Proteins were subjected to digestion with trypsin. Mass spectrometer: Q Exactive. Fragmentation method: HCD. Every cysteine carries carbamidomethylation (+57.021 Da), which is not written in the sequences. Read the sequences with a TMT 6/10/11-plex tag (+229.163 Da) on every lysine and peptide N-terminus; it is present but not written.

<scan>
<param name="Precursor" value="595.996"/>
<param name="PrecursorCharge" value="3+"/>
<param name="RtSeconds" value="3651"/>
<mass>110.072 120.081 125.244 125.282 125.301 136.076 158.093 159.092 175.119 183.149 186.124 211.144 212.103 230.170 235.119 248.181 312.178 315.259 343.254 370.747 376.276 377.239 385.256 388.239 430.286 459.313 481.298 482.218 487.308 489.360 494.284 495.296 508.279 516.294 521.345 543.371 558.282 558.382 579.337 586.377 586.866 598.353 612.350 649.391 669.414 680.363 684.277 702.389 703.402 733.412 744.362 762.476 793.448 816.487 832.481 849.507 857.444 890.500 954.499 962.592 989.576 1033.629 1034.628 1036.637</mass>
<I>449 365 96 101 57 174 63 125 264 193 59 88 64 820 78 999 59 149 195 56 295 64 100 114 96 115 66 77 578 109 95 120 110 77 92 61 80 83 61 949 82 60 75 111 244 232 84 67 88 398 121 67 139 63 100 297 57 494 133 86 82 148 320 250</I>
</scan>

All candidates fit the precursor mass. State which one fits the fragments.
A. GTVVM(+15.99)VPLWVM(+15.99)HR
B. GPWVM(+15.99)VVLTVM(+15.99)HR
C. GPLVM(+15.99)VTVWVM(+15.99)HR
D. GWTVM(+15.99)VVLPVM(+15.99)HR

Final answer: A, GTVVM(+15.99)VPLWVM(+15.99)HR.

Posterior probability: 0.99
Peak annotations: 586.38 [b4] | 230.17 [cleaved tag] | 487.31 [b3] | 890.50 [y7-CH4SO] | 110.07 [imm H] | 733.41 [b5] | 175.12 [y1] | 669.41 [b5-CH4SO] | 680.36 [y5-CH4SO] | 793.45 [y6-CH4SO] | 954.50 [y7] | 159.09 [imm W] | 744.36 [y5] | 459.31 [a3] | 388.24 [b2] | 832.48 [b6] | 494.28 [y4-CH4SO] | 558.38 [a4] | 558.28 [y4] | 158.09 [y1-NH3] | 312.18 [y2] | 857.44 [y6]